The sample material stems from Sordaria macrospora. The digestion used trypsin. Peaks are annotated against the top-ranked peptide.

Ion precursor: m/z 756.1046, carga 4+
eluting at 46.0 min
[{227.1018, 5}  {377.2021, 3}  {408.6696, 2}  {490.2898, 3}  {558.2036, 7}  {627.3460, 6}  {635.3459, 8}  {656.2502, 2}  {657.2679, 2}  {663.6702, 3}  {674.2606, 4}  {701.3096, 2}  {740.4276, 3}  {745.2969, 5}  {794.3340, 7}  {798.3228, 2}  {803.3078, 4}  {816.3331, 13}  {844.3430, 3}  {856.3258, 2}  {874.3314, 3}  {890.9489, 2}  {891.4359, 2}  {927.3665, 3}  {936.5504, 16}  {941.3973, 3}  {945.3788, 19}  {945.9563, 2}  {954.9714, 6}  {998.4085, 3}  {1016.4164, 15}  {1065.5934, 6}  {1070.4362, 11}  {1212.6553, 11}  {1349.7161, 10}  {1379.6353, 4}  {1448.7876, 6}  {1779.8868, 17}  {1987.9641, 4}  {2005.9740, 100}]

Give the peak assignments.
377.2021  y_3
490.2898  y_4
627.3460  y_5
740.4276  y_6
936.5504  y_8
1065.5934  y_9
1212.6553  y_10
1349.7161  y_11
1448.7876  y_12
1779.8868  y_15
954.9714  y_16 2+
2005.9740  y_17
701.3096  b_7
816.3331  b_8
408.6696  b_8 2+
945.3788  b_9
1016.4164  b_10
945.9563  y_16-H2O 2+
1987.9641  y_17-H2O
798.3228  b_8-H2O
927.3665  b_9-H2O
998.4085  b_10-H2O
227.1018  internal PE
558.2036  internal PESED
657.2679  internal PESEDV

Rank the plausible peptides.
AAEKGEDDEAPESEDVHFEPVIHLTEK (99%)

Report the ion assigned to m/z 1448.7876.
At m/z 1448.7876 the ion is y_12, which denotes the last 12 residues (VHFEPVIHLTEK), charge 1+.

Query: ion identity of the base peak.
The signal at m/z 2005.9740 is annotated y_17: the last 17 residues (PESEDVHFEPVIHLTEK), charge 1+.

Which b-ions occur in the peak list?
b7, b8, b9 and b10.